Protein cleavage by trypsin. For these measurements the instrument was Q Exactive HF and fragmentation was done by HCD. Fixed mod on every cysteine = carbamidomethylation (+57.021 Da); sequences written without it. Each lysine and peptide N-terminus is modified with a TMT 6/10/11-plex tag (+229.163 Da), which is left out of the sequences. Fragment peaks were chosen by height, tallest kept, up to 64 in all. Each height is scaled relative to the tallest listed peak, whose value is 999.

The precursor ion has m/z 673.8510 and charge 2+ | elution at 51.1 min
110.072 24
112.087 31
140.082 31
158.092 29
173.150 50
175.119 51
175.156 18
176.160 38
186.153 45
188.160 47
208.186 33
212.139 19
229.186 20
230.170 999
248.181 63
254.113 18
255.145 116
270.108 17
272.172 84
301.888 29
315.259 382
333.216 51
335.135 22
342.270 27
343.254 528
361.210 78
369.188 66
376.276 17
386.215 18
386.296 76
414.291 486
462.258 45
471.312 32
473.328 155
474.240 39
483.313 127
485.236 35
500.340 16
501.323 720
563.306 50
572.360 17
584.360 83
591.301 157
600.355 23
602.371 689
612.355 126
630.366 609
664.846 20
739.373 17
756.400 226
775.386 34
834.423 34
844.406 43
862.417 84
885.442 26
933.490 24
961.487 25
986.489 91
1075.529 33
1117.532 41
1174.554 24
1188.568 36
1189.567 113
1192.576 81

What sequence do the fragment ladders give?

Converting the precursor at m/z 673.8510 (2+) to neutral mass gives 1345.687 Da.

y series read C-terminus first; origin at water plus a proton (19.018):
y1 175.119: +156.101 = R
y2 272.172: +97.053 = P
y3 386.215: +114.043 = N
y? 756.400: +370.185 = a stretch that the mass alone does not identify
y? 885.442: +129.042 = E
y? 986.489: +101.047 = T
Final y -> MH+: 360.21 = M with the terminal +229.16

b ladder as read from the N-terminus, with a proton (1.007) as the base:
b1 361.210: +360.203 = M with the terminal +229.16
b2 462.258: +101.048 = T
b3 591.301: +129.043 = E
b5 775.386: +184.085 = perhaps P + S (order unknown)
b6 862.417: +87.031 = S
b7 961.487: +99.070 = V
b8 1075.529: +114.042 = N
The whole peptide (MH+ - H2O) lies 253.16 above the last b ion, matching perhaps P + R (order unknown)

From these steps alone: MTE[gap 184.085]SVNPR.

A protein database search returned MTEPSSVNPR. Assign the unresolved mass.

PS weighs 184.085, for the gap of 184.085.
Calculated mass 1345.686 Da; observed 1345.687 Da.

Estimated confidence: confident
Fragment matches:
175.119 → y1
272.172 → y2
386.215 → y3
756.400 → y7
885.442 → y8
986.489 → y9
361.210 → b1
462.258 → b2
591.301 → b3
775.386 → b5
862.417 → b6
961.487 → b7
1075.529 → b8
158.092 → y1-NH3
255.145 → y2-NH3
369.188 → y3-NH3
739.373 → y7-NH3
485.236 → y9-NH3(2+)
844.406 → b6-H2O
333.216 → a1
563.306 → a3
834.423 → a6
933.490 → a7
664.846 → prec-H2O(2+)
112.087 → immonium R-NH3
230.170 → tag ion